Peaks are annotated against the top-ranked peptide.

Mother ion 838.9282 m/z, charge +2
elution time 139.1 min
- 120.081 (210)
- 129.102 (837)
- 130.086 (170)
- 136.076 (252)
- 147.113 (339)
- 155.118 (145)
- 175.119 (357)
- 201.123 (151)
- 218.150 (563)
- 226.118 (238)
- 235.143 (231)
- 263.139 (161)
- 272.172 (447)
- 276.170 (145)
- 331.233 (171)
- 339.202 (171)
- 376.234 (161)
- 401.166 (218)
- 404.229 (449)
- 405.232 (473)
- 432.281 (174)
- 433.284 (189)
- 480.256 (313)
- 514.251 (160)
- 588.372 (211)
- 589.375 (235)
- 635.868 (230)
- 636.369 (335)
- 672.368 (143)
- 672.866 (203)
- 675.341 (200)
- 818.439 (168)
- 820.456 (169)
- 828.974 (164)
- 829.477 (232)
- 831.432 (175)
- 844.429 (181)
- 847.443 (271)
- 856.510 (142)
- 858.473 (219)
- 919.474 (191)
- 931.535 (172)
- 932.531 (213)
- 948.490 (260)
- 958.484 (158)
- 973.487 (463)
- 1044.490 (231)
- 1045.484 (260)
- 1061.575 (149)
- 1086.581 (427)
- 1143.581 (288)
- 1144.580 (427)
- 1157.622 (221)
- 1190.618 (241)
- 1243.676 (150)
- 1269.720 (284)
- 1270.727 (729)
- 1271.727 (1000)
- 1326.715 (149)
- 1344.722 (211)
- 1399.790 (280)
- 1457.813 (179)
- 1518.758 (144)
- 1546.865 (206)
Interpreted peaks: 175.12 is y1, 858.47 is y8, 973.49 is y9, 1086.58 is y10, 1157.62 is y11, 263.14 is b2, 235.14 is a2, 136.08 is immonium Y
Sequence: YVEQALDGDEVVIAR - strong
Molecular formula: C73H117N19O26
Cleavages seen: 6 of 14
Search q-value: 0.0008
Neutral mass: 1675.842 Da
Residues the ladder does not order: Y1-V2, E3-Q4, G8-A14

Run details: Conditions of this sample: organism: Synechococcus; treatment: cyanophage infection. Digestion protease: trypsin. How were the spectra acquired? On Q Exactive, using HCD.